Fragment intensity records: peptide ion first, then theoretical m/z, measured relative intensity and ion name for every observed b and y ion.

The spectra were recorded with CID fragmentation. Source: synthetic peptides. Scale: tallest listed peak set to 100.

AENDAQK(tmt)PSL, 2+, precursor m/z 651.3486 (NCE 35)
219.1339 ... 2 (y_2)
315.1299 ... 1 (b_3)
316.1867 ... 51 (y_3)
430.1569 ... 5 (b_4)
493.7589 ... 18 (b_7++)
501.1940 ... 5 (b_5)
542.2852 ... 6 (b_8++)
551.3087 ... 11 (y_8++)
585.8013 ... 11 (b_9++)
615.8300 ... 1 (y_9++)
629.2526 ... 17 (b_6)
673.4446 ... 25 (y_4)
801.5032 ... 13 (y_5)
872.5403 ... 6 (y_6)
986.5104 ... 100 (b_7)
987.5672 ... 42 (y_7)

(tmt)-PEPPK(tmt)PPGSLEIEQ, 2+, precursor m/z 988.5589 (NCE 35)
456.2656 ... 2 (b_2)
553.3184 ... 57 (b_3)
629.8817 ... 4 (b_8++)
650.3711 ... 3 (b_4)
663.8770 ... 2 (y_10++)
673.3976 ... 8 (b_9++)
712.4033 ... 2 (y_11++)
729.9397 ... 9 (b_10++)
760.9297 ... 2 (y_12++)
775.3832 ... 3 (y_7)
794.4610 ... 67 (b_11++)
825.4510 ... 2 (y_13++)
851.0030 ... 43 (b_12++)
872.4360 ... 16 (y_8)
915.5243 ... 100 (b_13++)
969.4888 ... 2 (y_9)
1007.6290 ... 1 (b_5)
1104.6818 ... 23 (b_6)
1258.7560 ... 1 (b_8)
1326.7467 ... 2 (y_10)
1345.7880 ... 1 (b_9)
1423.7994 ... 37 (y_11)
1520.8522 ... 2 (y_12)
1649.8948 ... 4 (y_13)

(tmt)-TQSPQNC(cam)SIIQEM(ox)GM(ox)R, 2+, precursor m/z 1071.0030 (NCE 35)
459.2765 ... 60 (b_2)
546.3085 ... 100 (b_3)
655.2538 ... 20 (y_5)
771.4199 ... 40 (b_5)
783.3124 ... 20 (y_6)
885.4628 ... 40 (b_6)
896.3964 ... 40 (y_7)
1009.4805 ... 40 (y_8)
1045.4934 ... 40 (b_7)
1132.5254 ... 20 (b_8)
1245.6095 ... 100 (b_9)
1358.6936 ... 100 (b_10)
1370.5861 ... 20 (y_11)
1486.7522 ... 40 (b_11)
1595.6975 ... 60 (y_13)
1615.7947 ... 80 (b_12)
1682.7295 ... 20 (y_14)

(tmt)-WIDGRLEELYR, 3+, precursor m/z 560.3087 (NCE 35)
175.1190 ... 2 (y_1)
416.2495 ... 3 (b_1)
451.2664 ... 5 (y_3)
518.2827 ... 2 (y_8++)
529.3336 ... 2 (b_2)
550.3085 ... 2 (b_7++)
580.3090 ... 5 (y_4)
644.3605 ... 100 (b_3)
671.3718 ... 7 (b_9++)
709.3515 ... 3 (y_5)
752.9035 ... 5 (b_10++)
822.4356 ... 4 (y_6)

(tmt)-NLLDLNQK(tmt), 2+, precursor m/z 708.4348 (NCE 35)
344.2131 ... 20 (b_1)
376.2757 ... 16 (y_1)
457.2972 ... 23 (b_2)
480.2898 ... 1 (y_6++)
504.3343 ... 10 (y_2)
536.8318 ... 23 (y_7++)
570.3813 ... 20 (b_3)
618.3773 ... 18 (y_3)
685.4082 ... 100 (b_4)
731.4613 ... 80 (y_4)
798.4922 ... 10 (b_5)
846.4882 ... 29 (y_5)
912.5352 ... 10 (b_6)
959.5723 ... 25 (y_6)
1040.5938 ... 8 (b_7)
1072.6564 ... 13 (y_7)

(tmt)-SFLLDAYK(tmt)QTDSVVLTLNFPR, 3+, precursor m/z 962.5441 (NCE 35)
317.2022 ... 2 (b_1)
419.2401 ... 3 (y_3)
464.2707 ... 7 (b_2)
529.8215 ... 1 (y_9++)
533.2831 ... 7 (y_4)
573.3375 ... 1 (y_10++)
577.3547 ... 18 (b_3)
646.3671 ... 8 (y_5)
681.3748 ... 3 (y_12++)
690.4388 ... 12 (b_4)
698.9156 ... 15 (b_8++)
745.4041 ... 6 (y_13++)
747.4148 ... 15 (y_6)
762.9449 ... 28 (b_9++)
805.4657 ... 75 (b_5)
813.4688 ... 11 (b_10++)
860.4988 ... 20 (y_7)
870.9822 ... 86 (b_11++)
876.5028 ... 15 (b_6)
914.4983 ... 35 (b_12++)
924.0330 ... 13 (y_14++)
964.0325 ... 2 (b_13++)
1005.5647 ... 13 (y_15++)
1013.5667 ... 27 (b_14++)
1039.5662 ... 13 (b_7)
1041.0833 ... 100 (y_16++)
1058.6357 ... 7 (y_9)
1070.1088 ... 7 (b_15++)
1098.5967 ... 15 (y_17++)
1120.6326 ... 17 (b_16++)
1145.6677 ... 59 (y_10)
1155.1388 ... 15 (y_18++)
1211.6808 ... 16 (y_19++)
1234.1960 ... 6 (b_18++)
1260.6947 ... 12 (y_11)
1285.2150 ... 17 (y_20++)
1307.7302 ... 8 (b_19++)
1361.7423 ... 13 (y_12)
1396.8241 ... 3 (b_8)
1489.8009 ... 7 (y_13)
1524.8827 ... 4 (b_9)
1625.9303 ... 1 (b_10)
1847.0588 ... 1 (y_14)
1927.0577 ... 3 (b_13)

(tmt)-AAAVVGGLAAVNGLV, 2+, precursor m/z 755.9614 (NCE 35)
301.2073 ... 2 (b_1)
402.2347 ... 2 (y_4)
443.2816 ... 2 (b_3)
501.3031 ... 2 (y_5)
542.3500 ... 4 (b_4)
572.3402 ... 3 (y_6)
641.4184 ... 100 (b_5)
643.3774 ... 5 (y_7)
868.5453 ... 7 (b_8)
870.5043 ... 5 (y_10)
939.5825 ... 8 (b_9)
969.5728 ... 3 (y_11)
1010.6196 ... 7 (b_10)
1109.6880 ... 12 (b_11)

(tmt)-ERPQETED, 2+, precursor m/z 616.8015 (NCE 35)
263.0874 ... 1 (y_2)
359.2128 ... 9 (b_1)
364.1351 ... 3 (y_3)
370.7163 ... 6 (b_4++)
435.2375 ... 22 (b_5++)
437.6987 ... 2 (y_7++)
485.7614 ... 14 (b_6++)
515.3139 ... 17 (b_2)
550.2827 ... 100 (b_7++)
718.2890 ... 17 (y_6)
740.4252 ... 2 (b_4)
869.4678 ... 4 (b_5)
874.3901 ... 10 (y_7)
970.5155 ... 2 (b_6)

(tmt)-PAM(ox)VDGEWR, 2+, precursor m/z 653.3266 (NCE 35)
327.2230 ... 3 (b_1)
361.1983 ... 100 (y_2)
398.2601 ... 5 (b_2)
545.2955 ... 3 (b_3)
547.2623 ... 93 (y_4)
662.2892 ... 3 (y_5)
759.3909 ... 61 (b_5)
761.3577 ... 11 (y_6)
816.4123 ... 2 (b_6)
908.3931 ... 2 (y_7)
945.4549 ... 61 (b_7)
1131.5342 ... 5 (b_8)

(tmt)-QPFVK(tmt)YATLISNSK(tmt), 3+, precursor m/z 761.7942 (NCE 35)
358.2288 ... 20 (b_1)
376.2757 ... 10 (y_1)
463.3078 ... 6 (y_2)
529.8418 ... 8 (b_5++)
577.3507 ... 9 (y_3)
602.3500 ... 3 (b_3)
611.3734 ... 13 (b_6++)
646.8920 ... 27 (b_7++)
664.3827 ... 35 (y_4)
697.4158 ... 38 (b_8++)
701.4184 ... 7 (b_4)
753.9579 ... 5 (b_9++)
777.4668 ... 19 (y_5)
791.9821 ... 6 (y_10++)
810.4999 ... 33 (b_10++)
841.5163 ... 4 (y_11++)
854.0159 ... 11 (b_11++)
890.5508 ... 9 (y_6)
911.0374 ... 4 (b_12++)
915.0505 ... 1 (y_12++)
954.5534 ... 15 (b_13++)
963.5768 ... 100 (y_13++)
991.5985 ... 14 (y_7)
1062.6356 ... 14 (y_8)
1225.6990 ... 4 (y_9)
1292.7767 ... 1 (b_7)

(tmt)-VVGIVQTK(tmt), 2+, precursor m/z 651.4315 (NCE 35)
329.2386 ... 73 (b_1)
376.2757 ... 31 (y_1)
428.3070 ... 48 (b_2)
477.3234 ... 42 (y_2)
485.3285 ... 50 (b_3)
487.3158 ... 2 (y_7++)
598.4125 ... 71 (b_4)
605.3820 ... 54 (y_3)
697.4810 ... 44 (b_5)
704.4504 ... 82 (y_4)
817.5345 ... 20 (y_5)
825.5396 ... 27 (b_6)
874.5559 ... 96 (y_6)
926.5872 ... 12 (b_7)
973.6243 ... 100 (y_7)

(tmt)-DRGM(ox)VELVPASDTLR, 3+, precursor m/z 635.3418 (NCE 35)
380.2034 ... 22 (y_7++)
389.2507 ... 28 (y_3)
467.2367 ... 22 (b_6++)
523.7787 ... 28 (b_7++)
573.3129 ... 61 (b_8++)
591.3097 ... 11 (y_5)
621.8394 ... 6 (b_9++)
662.3468 ... 6 (y_6)
758.3874 ... 39 (b_12++)
759.3995 ... 100 (y_7)
808.9112 ... 11 (b_13++)
858.4680 ... 6 (y_8)
865.4532 ... 6 (b_14++)
971.5520 ... 11 (y_9)
1145.6187 ... 11 (b_8)

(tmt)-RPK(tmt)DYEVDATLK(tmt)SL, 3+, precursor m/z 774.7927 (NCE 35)
345.2416 ... 2 (y_4++)
386.2713 ... 5 (b_1)
420.7946 ... 3 (b_3++)
478.3081 ... 64 (b_4++)
559.8398 ... 3 (b_5++)
576.3918 ... 8 (y_3)
602.8530 ... 2 (y_9++)
624.3611 ... 21 (b_6++)
673.8953 ... 10 (b_7++)
684.3846 ... 2 (y_10++)
689.4759 ... 7 (y_4)
731.4088 ... 100 (b_8++)
741.8981 ... 1 (y_11++)
766.9273 ... 5 (b_9++)
790.5236 ... 7 (y_5)
817.4511 ... 5 (b_10++)
861.5607 ... 32 (y_6)
873.9932 ... 3 (b_11++)
955.6089 ... 3 (b_4)
969.0534 ... 19 (y_13++)
976.5876 ... 8 (y_7)
1052.6221 ... 1 (b_12++)
1075.6560 ... 11 (y_8)
1204.6986 ... 2 (y_9)
1247.7148 ... 1 (b_6)
1367.7620 ... 20 (y_10)
1461.8102 ... 2 (b_8)

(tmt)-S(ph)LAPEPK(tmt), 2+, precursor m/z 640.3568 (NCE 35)
350.2156 ... 2 (y_4++)
376.2757 ... 3 (y_1)
397.1686 ... 10 (b_1)
473.3285 ... 74 (y_2)
510.2526 ... 4 (b_2)
581.2897 ... 63 (b_3)
602.3711 ... 2 (y_3)
699.4238 ... 100 (y_4)
770.4610 ... 23 (y_5)
807.3851 ... 28 (b_5)
883.5450 ... 19 (y_6)